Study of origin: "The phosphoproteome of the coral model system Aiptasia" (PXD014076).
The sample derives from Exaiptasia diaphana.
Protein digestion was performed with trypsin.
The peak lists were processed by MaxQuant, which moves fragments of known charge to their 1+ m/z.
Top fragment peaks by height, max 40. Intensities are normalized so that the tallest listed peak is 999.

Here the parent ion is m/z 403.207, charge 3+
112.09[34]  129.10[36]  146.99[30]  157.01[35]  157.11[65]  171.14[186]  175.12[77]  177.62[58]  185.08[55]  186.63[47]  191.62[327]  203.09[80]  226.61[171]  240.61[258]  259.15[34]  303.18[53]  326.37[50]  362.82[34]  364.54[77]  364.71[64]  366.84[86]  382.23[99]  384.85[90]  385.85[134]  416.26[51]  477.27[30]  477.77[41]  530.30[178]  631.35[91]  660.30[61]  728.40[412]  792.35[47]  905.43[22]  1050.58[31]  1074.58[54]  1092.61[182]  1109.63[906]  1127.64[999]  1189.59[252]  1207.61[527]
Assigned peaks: 175.12 y1 +R | 303.18 y2 +Q | 416.26 y3 +L | 530.30 y4 +N | 631.35 y5 +T | 728.40 y6 +P | 364.71 y6^2 | 157.11 b2^2 +RR | 240.61 b3^2 +S[Phospho] | 792.35 b6 +PTN | 905.43 b7 +L | 477.27 y8-H3PO4^2 | 382.23 b3-H3PO4 | 191.62 b3-H3PO4^2 | 660.30 b5-H2O | 1207.61 prec | 112.09 immonium R-NH3
Candidate: RRS[Phospho]PTNLQR (confidence 0.99)
Mods: phosphorylation on S3
Calculated mass: 1206.5983 Da
Backbone bonds with an ion: 7 of 8
Measured neutral mass: 1206.599 Da
Order not shown by the fragments: none